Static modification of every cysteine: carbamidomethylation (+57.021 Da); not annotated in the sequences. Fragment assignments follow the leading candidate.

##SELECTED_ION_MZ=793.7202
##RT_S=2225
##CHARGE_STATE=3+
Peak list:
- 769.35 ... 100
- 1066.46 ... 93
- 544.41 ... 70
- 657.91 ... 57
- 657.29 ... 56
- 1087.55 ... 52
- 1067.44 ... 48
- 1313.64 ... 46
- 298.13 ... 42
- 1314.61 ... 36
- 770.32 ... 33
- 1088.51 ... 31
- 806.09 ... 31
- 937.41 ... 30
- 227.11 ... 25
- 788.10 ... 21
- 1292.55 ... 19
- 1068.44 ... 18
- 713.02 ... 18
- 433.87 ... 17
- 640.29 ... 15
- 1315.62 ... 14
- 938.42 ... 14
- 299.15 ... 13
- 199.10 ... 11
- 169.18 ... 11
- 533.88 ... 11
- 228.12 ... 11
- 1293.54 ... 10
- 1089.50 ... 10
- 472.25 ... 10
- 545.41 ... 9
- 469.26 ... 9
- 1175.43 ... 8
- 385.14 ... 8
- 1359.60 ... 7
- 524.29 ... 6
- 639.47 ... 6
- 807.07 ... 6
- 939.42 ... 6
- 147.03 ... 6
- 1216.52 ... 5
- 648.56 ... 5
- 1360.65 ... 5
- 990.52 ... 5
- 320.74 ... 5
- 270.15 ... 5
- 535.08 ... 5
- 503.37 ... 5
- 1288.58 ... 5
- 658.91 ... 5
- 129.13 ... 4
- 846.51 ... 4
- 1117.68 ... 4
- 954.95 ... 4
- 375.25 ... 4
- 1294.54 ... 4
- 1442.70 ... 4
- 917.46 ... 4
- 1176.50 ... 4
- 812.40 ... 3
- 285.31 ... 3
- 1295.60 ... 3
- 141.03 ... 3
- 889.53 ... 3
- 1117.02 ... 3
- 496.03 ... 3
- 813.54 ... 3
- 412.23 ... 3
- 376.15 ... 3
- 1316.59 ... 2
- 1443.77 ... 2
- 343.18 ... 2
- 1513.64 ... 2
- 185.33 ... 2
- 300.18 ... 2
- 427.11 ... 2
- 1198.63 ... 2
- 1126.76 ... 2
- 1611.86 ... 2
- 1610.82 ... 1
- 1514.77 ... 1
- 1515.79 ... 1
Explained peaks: 147.03 y1, 285.31 b5^2, 320.74 b6^2, 343.18 b3, 375.25 y3, 385.14 b7^2, 433.87 b8^2, 469.26 b9^2, 472.25 b4, 503.37 y4, 533.88 b10^2, 544.41 y9^2, 640.29 b6, 657.29 y11^2, 713.02 y12-H2O^2, 769.35 b7, 770.32 b7+i, 788.10 prec-H2O^3, 806.09 y14^2, 889.53 y7, 937.41 b9, 938.42 b9+i, 954.95 y17^2, 990.52 y8, 1066.46 b10, 1067.44 b10+i, 1087.55 y9, 1088.51 y9+i, 1117.02 b20^2, 1216.52 y10, 1292.55 b12, 1293.54 b12+i, 1313.64 y11, 1314.61 y11+i, 1442.70 y12, 1443.77 y12+i, 1513.64 y13, 1514.77 y13+i, 1610.82 y14, 1611.86 y14+i
Assignment: RGEEPAEPAEPEPTEAWKVEK (0.98)
Theoretical neutral mass: 2378.1390 Da | Mass error: -0.1 ppm | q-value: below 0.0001 | Precursor neutral mass: 2378.139 Da

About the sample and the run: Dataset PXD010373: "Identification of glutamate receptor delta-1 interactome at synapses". Species of origin: Mus musculus. Synaptic membranes from P15 brains; IP with anti-GluD1 or rabbit IgG cross-linked to protein G magnetic beads; on-bead trypsin/LysC digestion, C18 StageTip; nanoLC C18 50 cm, 100 min gradient; Orbitrap Fusion, HCD, ion trap MS/MS. Sample conditions: strain: Swiss; material: brain synaptic membrane fraction; time: postnatal day 15; extract: immunoprecipitation, on-bead tryptic digest. The sample was digested using trypsin. Mass spectrometer Orbitrap Fusion Lumos, fragmentation HCD. Fragment m/z values are accurate only to about 0.5.